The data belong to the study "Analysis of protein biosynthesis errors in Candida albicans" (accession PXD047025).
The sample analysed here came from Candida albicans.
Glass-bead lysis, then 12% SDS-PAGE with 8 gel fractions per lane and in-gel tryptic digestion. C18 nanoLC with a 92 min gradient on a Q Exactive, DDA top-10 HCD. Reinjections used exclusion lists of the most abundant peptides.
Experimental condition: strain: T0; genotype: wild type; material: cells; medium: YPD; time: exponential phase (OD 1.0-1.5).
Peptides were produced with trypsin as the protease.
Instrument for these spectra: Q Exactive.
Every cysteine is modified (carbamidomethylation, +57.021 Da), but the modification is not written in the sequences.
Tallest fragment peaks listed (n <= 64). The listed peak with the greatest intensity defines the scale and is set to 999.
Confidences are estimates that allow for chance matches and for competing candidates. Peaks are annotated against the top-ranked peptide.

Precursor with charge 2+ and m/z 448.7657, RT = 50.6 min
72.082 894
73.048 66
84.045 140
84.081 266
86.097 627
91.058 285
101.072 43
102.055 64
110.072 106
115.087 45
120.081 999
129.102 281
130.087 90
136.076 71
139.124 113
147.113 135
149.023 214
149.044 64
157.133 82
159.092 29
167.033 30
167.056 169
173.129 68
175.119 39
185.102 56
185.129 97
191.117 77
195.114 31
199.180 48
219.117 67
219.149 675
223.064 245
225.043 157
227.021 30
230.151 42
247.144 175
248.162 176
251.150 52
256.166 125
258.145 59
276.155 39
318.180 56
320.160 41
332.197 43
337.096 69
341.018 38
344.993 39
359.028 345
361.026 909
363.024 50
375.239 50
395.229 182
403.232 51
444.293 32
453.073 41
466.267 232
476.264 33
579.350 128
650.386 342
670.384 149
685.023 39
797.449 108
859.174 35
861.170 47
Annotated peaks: y1 +K 147.113 | y2 +T 248.162 | y3 +F 395.229 | y4 +A 466.267 | y5 +I 579.350 | y6 +A 650.386 | y7 +F 797.449 | b2 +VF 247.144 | b3 +A 318.180 | y1-H2O 129.102 | y1-NH3 130.087 | y2-H2O 230.151 | a2 219.149 | int AI-CO 157.133 | int AI 185.129 | int AIA 256.166 | int AFT 320.160 | int FAI 332.197 | int FAIA 403.232 | Imm-V 72.082 | Imm-K-NH3 84.081 | Imm-L/I 86.097 | Imm-F 120.081
Possible peptides: {"VFAIAFTK": "secure"}
PTMs: none | Calculated mass: 895.5167 Da | Mass error: +0.1 ppm | Explained intensity: 58% | Bond coverage: 7 of 7 | Protein match: Small ribosomal subunit protein eS1 (RPS1, P40910) | Protein positions: 137-144 | Protein's organism: Candida albicans | Precursor neutral mass: 895.517 Da | Order taken from the database: none